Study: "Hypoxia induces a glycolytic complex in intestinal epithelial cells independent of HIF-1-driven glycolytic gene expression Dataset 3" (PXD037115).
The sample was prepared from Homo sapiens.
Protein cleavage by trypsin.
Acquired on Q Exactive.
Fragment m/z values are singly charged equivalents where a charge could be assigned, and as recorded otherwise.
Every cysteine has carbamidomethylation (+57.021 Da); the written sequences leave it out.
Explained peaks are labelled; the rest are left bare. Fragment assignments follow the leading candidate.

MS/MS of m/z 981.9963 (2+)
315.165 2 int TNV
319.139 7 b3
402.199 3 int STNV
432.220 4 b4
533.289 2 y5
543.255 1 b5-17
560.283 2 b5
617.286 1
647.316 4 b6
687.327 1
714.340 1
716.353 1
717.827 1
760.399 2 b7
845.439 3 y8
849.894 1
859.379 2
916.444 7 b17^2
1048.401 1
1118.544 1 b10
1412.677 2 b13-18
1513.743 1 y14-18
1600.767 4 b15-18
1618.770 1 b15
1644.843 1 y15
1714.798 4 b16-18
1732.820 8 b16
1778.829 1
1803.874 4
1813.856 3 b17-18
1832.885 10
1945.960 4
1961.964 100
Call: NGFIQSLKDDPSQSTNVL (high, 99%)
PTMs: none; Source protein: Immunoglobulin G-binding protein A (spa, P38507); Measured neutral mass: 1961.978 Da; Termini: one end was not made by the enzyme